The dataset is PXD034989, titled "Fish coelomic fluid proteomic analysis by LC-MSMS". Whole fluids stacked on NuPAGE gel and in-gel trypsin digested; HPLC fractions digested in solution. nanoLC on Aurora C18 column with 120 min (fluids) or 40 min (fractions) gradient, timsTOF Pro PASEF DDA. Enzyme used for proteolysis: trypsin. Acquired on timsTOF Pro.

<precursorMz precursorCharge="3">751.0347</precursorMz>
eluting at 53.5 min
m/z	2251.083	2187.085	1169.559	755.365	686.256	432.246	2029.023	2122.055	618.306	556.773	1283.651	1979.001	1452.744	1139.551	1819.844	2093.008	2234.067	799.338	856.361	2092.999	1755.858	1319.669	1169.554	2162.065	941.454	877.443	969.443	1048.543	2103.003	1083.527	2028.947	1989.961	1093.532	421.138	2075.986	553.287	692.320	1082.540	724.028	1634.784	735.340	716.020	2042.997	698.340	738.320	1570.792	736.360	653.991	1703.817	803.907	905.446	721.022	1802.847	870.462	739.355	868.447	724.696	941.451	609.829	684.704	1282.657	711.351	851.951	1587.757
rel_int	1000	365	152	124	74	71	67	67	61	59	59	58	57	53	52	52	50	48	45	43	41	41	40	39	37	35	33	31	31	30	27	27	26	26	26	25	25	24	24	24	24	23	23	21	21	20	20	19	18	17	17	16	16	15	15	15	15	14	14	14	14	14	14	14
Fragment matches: 432.246 y4, 618.306 y6 +AD, 755.365 y7 +H, 868.447 y8 +I, 556.773 y10++ +PM(+15.99), 1169.559 y11 +G, 1282.657 y12 +L, 1452.744 y14 +GI, 851.951 y16++ +HL, 2093.008 y19 +DM(+15.99)Q, 698.340 y19+++, 421.138 b4, 686.256 b6 +QH, 799.338 b7 +L, 856.361 b8 +G, 969.443 b9 +I, 1082.540 b10 +L, 1139.551 b11 +G, 692.320 b13++ +PM(+15.99), 1819.844 b17, 1989.961 b19 +IG, 1048.543 y10-CH4SO, 2029.023 y19-CH4SO, 2075.986 y19-NH3, 735.340 b7-CH4SO, 905.446 b9-CH4SO, 941.451 a9, 2251.083 p
Possible sequences:
1. SADM(+15.99)QHLGILGPM(+15.99)IHADIGDK (confidence 99%)
Mods: oxidation on M4 and oxidation on M13
Formula: C95H155N27O32S2
Precursor error: +2.2 ppm
Explained intensity: 62%
Measured neutral mass: 2250.082 Da
Stretches of unproven order: S1-A2, D3-M4, P12-M13, A16-D17, I18-G19, D20-K21